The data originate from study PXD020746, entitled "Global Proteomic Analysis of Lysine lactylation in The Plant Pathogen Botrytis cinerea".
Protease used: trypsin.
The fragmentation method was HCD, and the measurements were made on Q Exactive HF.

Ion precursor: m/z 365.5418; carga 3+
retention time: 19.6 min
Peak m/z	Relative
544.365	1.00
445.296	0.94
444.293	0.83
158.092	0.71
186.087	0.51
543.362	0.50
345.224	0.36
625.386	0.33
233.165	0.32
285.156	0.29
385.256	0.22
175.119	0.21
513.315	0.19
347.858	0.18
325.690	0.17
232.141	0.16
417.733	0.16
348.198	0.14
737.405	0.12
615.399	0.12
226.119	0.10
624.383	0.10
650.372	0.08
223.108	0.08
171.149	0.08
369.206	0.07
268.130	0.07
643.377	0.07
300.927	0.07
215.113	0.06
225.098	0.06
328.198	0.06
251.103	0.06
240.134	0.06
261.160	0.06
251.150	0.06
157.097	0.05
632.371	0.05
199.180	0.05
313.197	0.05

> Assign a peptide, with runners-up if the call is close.
FLPSHQPIR, confident, 99%

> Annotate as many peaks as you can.
175.12: y1
385.26: y3
513.32: y4
650.37: y5
325.69: y5++
737.41: y6
369.21: y6++
417.73: y7++
261.16: b2
158.09: y1-NH3
233.17: a2

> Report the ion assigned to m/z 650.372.
Ion y5 is the peak at m/z 650.372: the last 5 residues (HQPIR), charge 1+.

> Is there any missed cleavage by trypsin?
None.

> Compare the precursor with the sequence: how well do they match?
With a calculated m/z of 365.5417, the error comes to +0.3 ppm.

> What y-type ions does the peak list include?
y1, y3, y4, y5, y6 and y7.